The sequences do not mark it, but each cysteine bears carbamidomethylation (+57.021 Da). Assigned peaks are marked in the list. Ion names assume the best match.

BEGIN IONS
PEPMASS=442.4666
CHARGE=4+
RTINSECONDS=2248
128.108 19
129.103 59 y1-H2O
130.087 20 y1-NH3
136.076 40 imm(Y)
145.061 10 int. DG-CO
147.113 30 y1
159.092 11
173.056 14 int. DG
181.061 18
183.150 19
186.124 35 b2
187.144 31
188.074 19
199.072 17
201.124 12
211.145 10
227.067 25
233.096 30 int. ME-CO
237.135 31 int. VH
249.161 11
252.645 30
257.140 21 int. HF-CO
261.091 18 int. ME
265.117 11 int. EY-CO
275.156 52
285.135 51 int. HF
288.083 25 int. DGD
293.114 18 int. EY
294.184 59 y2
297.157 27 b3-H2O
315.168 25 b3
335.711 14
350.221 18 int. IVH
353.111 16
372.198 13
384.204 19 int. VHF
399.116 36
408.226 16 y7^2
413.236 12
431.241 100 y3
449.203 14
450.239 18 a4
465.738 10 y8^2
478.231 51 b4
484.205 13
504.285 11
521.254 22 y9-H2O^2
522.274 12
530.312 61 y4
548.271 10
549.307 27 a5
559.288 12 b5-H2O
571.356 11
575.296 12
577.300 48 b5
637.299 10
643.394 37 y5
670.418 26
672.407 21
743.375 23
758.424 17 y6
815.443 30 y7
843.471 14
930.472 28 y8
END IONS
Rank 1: GKEYVMEDGDIVHFK
Posterior probability: 0.99
Mods: none
Formula: C79H119N19O25S
Monoisotopic mass: 1765.8345 Da
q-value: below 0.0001
Neutral mass: 1765.837 Da
Residues whose order the peaks leave open: G1-K2, M6-E7

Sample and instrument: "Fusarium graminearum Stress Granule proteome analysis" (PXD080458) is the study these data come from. The sample comes from Fusarium graminearum. The study characterises heat shock-induced stress granule-like structures in the wheat pathogen Fusarium graminearum, using purification followed by RNA-seq and proteomics. Proteins in the stress granule-enriched fraction were compared with whole-cell lysate under heat shock to find putative stress granule components, such as the mRNA export factor FgYra1. Conditions of this sample: extract: stress granule-enriched fraction. The proteins underwent trypsin digestion. Spectra from Q Exactive.